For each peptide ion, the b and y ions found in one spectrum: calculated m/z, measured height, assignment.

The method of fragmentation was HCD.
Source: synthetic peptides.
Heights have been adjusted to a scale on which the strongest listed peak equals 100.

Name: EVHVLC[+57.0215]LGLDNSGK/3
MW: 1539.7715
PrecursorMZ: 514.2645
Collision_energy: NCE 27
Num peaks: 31
147.11 1 y1
204.13 3 y2
229.12 1 b2
260.62 1 y5^2
291.17 6 y3
317.16 8 y6^2
345.67 5 y7^2
366.18 6 b3
369.68 23 b6^2
402.22 6 y8^2
405.21 14 y4
426.23 3 b7^2
454.74 7 b8^2
465.25 12 b4
482.23 3 y9^2
520.24 64 y5
538.77 1 y10^2
568.79 1 b10^2
578.33 17 b5
633.32 34 y6
656.84 1 y12^2
669.33 1 b12^2
690.34 100 y7
706.37 1 y13^2
738.36 38 b6
803.43 14 y8
851.44 4 b7
908.47 13 b8
963.46 1 y9
1021.55 1 b9
1076.54 1 y10

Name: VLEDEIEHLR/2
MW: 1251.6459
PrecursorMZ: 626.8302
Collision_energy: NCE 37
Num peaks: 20
175.12 25 y1
213.16 43 b2
288.20 15 y2
334.20 2 y5^2
342.20 3 b3
398.72 2 y6^2
425.26 40 y3
456.23 6 y7^2
457.23 3 b4
520.75 6 y8^2
554.30 43 y4
577.30 9 y9^2
586.27 2 b5
667.39 38 y5
796.43 41 y6
828.40 1 b7
911.46 66 y7
965.46 1 b8
1040.50 100 y8
1153.58 17 y9

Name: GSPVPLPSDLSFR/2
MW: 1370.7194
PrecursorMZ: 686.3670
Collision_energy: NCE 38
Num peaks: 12
175.12 16 y1
242.11 17 b3
341.18 7 b4
409.22 5 y3
411.21 17 y7^2
522.30 25 y4
637.33 4 y5
724.36 8 y6
821.42 54 y7
934.50 6 y8
1031.55 100 y9
1130.62 4 y10

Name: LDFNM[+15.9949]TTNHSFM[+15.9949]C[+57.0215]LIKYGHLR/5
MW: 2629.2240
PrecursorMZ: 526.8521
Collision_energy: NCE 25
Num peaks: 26
175.12 8 y1
229.12 81 b2
288.20 4 y2
376.19 4 b3
387.22 10 y9^3
387.22 10 y6^2
443.77 19 y7^2
482.28 10 y4
485.25 3 y11^3
490.23 8 b4
500.31 9 y8^2
514.26 26 y12^3
559.95 9 y13^3
580.32 12 y9^2
597.96 11 y14^3
631.65 49 y15^3
645.35 25 y5
653.84 8 y10^2
665.33 97 y16^3
714.34 61 y17^3
727.38 8 y11^2
752.36 100 y18^3
770.89 11 y12^2
773.44 6 y6
839.42 16 y13^2
997.49 4 y16^2

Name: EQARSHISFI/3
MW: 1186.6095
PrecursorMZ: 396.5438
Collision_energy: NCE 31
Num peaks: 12
132.10 76 y1
258.11 4 b2
279.17 10 y2
355.17 58 b6^2
411.71 23 b7^2
455.23 47 b8^2
485.25 5 b4
528.76 6 b9^2
572.28 5 b5
709.34 100 b6
822.42 2 b7
909.45 4 b8

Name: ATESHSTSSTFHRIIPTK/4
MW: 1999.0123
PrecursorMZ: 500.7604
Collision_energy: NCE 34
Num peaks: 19
147.11 72 y1
173.09 33 b2
248.16 23 y2
307.13 4 b6^2
345.21 100 y3
432.77 6 y7^2
458.30 5 y4
537.96 39 y14^3
566.97 31 y15^3
600.35 15 y10^2
609.98 24 y16^3
643.67 50 y17^3
694.39 50 y12^2
737.90 57 y13^2
806.43 14 y14^2
849.95 13 y15^2
864.54 6 y7
914.47 6 y16^2
1011.61 6 y8

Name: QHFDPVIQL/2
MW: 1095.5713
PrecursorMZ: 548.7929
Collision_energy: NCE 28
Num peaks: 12
132.10 29 y1
260.16 34 y2
266.12 6 b2
313.14 7 b5^2
362.67 6 b6^2
373.24 10 y3
413.19 8 b3
419.22 8 b7^2
528.22 15 b4
625.27 15 b5
724.34 100 b6
837.43 54 b7